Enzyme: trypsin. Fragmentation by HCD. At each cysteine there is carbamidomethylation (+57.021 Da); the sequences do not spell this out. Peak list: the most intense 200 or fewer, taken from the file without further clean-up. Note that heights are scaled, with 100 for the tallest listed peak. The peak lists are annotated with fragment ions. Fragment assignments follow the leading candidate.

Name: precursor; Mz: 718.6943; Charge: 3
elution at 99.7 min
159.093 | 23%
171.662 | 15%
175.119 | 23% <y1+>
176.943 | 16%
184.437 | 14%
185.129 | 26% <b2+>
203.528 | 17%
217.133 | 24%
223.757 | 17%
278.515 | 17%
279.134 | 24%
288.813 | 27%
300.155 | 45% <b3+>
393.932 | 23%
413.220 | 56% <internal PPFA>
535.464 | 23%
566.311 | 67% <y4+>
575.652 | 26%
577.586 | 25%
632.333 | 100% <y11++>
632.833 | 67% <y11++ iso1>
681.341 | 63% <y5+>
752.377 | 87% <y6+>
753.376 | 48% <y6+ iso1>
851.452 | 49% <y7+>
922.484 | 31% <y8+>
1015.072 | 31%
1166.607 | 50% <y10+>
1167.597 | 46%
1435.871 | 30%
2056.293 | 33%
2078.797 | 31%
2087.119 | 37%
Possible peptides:
#1 LADVSEEFPPFAVADMLFR 0.99
Modifications: none; Mass error: +5.0 ppm; Matched intensity: 59%; Bond coverage: 10 of 18